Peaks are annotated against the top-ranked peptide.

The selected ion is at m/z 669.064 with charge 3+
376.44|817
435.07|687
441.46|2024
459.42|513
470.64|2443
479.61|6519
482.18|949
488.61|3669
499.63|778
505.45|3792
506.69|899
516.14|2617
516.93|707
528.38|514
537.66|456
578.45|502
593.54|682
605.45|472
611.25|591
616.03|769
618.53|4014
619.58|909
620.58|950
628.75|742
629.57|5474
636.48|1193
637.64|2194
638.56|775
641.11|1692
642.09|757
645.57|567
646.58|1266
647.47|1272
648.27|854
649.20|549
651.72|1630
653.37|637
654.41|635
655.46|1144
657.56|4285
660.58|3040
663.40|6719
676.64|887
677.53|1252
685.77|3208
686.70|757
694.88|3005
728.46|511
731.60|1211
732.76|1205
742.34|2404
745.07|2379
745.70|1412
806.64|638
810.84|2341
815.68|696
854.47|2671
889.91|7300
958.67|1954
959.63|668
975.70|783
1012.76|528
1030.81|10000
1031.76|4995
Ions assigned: {"y1": 376.44, "y2": 505.45, "y3": 618.53, "y4": 731.60, "y7": 1030.81, "y7^2+": 516.14, "y9^2+": 745.07, "y10^2+": 810.84, "y11^2+": 854.47, "y12^2+": 889.91, "b7": 975.70, "b7^2+": 488.61, "y7-H2O": 1012.76, "b7-H2O^2+": 479.61, "y8^2+ or b11^2+": 694.88, "precursor-H2O^3+": 663.40, "y3 M+1": 619.58, "y7 M+1": 1031.76}
Proposed sequence: QVASMTK[TMT6plex]PTTIIEK[TMT6plex] (0.99)
Calculated monoisotopic mass: 2004.1695 Da
Explained intensity: 52%
Cleavages seen: 9 of 13
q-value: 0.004
Organism: Mus musculus
Precursor neutral mass: 2004.170 Da

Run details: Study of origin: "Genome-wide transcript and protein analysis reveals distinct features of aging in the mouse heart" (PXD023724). Sampled organism(s): Mus musculus. Digest: trypsin. Instrument and fragmentation method: Orbitrap Fusion, CID. Fragment m/z values are accurate only to about 0.5.